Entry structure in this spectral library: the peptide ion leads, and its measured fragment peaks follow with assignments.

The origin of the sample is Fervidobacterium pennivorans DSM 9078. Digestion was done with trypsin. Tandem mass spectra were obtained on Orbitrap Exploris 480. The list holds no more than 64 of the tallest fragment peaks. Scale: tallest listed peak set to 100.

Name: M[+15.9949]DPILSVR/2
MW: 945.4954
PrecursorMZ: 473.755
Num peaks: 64
120.081 9
127.086 9
129.102 12
130.032 2
130.086 2
136.075 9
147.113 4
153.066 5
157.133 3
158.092 4 y(1)-NH3
175.119 22 y(1)
181.060 3
182.045 2
183.149 25 int. PI-CO
185.129 2
187.107 2 int. SV
191.085 9
199.071 18 b(2)-CH4SO
211.144 13 int. PI
217.064 33
226.533 2
226.565 4
228.134 6
235.075 5 a(2)
245.059 6 b(2)-H2O
246.042 4
247.129 3
250.121 2
257.161 2 y(2)-NH3
260.197 2
263.070 23 b(2)
268.093 7
268.129 2
271.176 3
274.187 7 y(2)
276.133 3
278.115 2
296.125 2 b(3)-CH4SO
324.228 3 int. PIL
326.173 2 int. DPI
342.723 17 y(6)^2
344.192 3 y(3)-NH3
347.206 2
360.124 3 b(3)
361.220 16 y(3)
382.717 3
411.259 2 int. PILS
432.750 3
441.756 12 precursor-CH4SO^2
445.211 2
456.293 2 y(4)-H2O
457.279 3 y(4)-NH3
465.239 3 precursor-NH3^2
476.293 2
496.269 4
524.261 9
587.387 22 y(5)
666.429 2 y(6)-H2O
667.419 3 y(6)-NH3
683.282 2
684.439 100 y(6)
720.366 3
799.468 8 y(7)
809.450 20
Chance of being right: 99%

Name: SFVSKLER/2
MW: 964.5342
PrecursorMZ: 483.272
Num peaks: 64
120.065 15
120.080 26 Imm-F
129.102 32
130.065 23
130.085 7
131.117 11
132.080 23
136.075 10
147.112 11
159.091 74
160.075 6
162.091 4
170.059 31
175.118 23 y(1)
207.112 100 a(2)
216.133 7 int. SK
219.149 8
225.122 4
226.552 14
229.096 6
235.107 55 b(2)
237.133 5
242.149 10
257.090 7
258.105 5
305.180 4
316.688 10 y(5)^2
334.174 6 b(3)
358.144 5
366.223 17 y(6)^2
371.192 7
400.691 4
409.218 8
417.246 14 y(3)
417.718 11
439.756 8 y(7)^2
466.239 4
524.243 6
545.336 17 y(4)
575.312 16
579.318 4
581.325 4
608.337 5
615.344 4 y(5)-NH3
623.310 5
632.370 87 y(5)
686.285 4
687.288 4
690.337 15
691.339 15
714.281 7
714.424 4
715.275 8
724.359 23
731.438 62 y(6)
737.379 6
742.384 8
777.370 27
778.372 34
800.374 4
817.383 5
834.424 8
835.398 7
839.436 17
Chance of being right: 99%

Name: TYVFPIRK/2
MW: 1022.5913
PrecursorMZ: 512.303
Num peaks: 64
120.081 22 Imm-F
128.107 6
129.102 64 y(1)-H2O
130.086 9 y(1)-NH3
136.076 23 Imm-Y
141.066 3
143.118 5
147.113 13 y(1)
155.081 5
159.076 3
171.113 3
173.128 100
175.119 8
177.102 4
187.072 3
187.144 3
192.102 3
193.097 10
201.123 11
215.139 3
218.150 10
219.150 7
226.561 12
231.060 4
235.145 5
237.123 93 a(2)
240.135 4
242.187 4
257.180 5 y(4)^2
265.118 49 b(2)
286.186 3 y(2)-NH3
355.204 4
364.186 7 b(3)
367.248 4 int. PIR
385.256 13
410.719 9
419.724 4
466.281 6
496.317 6
522.753 4
532.324 8
574.293 4
579.305 3
581.305 11
592.307 6
607.312 7
607.812 17
631.394 9
634.383 4
643.389 3 y(5)-NH3
656.335 6
660.420 39 y(5)
667.863 4
709.402 6
742.464 3 y(6)-NH3
744.399 3
745.413 3
759.487 50 y(6)
762.422 6
838.449 4
845.473 3
863.484 18
922.551 3 y(7)
991.582 4
Chance of being right: 99%

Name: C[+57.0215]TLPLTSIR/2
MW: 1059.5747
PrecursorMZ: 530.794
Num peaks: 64
120.081 14
125.071 3
129.102 11
133.043 9 a(1)
136.076 7
143.081 3
143.118 2
147.113 2
153.066 11
158.093 2 y(1)-NH3
159.091 6
161.038 2
169.134 2
171.076 13
175.119 15 y(1)
183.149 8 int. LP-CO
186.124 2
187.144 3 int. TL-CO
189.069 7
211.144 5 int. LP
215.140 2 int. TL
216.079 2
218.061 3
226.544 5
234.090 19 a(2)
240.136 1
244.075 32 b(2)-H2O
244.163 3
246.157 2
262.085 26 b(2)
288.204 1 y(2)
312.192 2 int. TLP
331.144 3
334.707 2 y(6)-H2O^2
342.189 2
343.713 10 y(6)^2
344.169 4
357.158 15 b(3)-H2O
358.168 2
358.208 3 y(3)-NH3
375.171 4 b(3)
375.236 2 y(3)
381.213 1
399.224 1 int. PLTS
432.235 6
433.245 1
476.283 10 y(4)
494.294 1
496.265 1
514.277 2
589.366 7 y(5)
645.348 4
668.410 2 y(6)-H2O
669.393 4 y(6)-NH3
683.369 6
686.419 100 y(6)
704.321 3
757.368 2
774.389 2
799.503 24 y(7)
824.447 1
868.353 2
900.554 5 y(8)
953.552 2
Chance of being right: 99%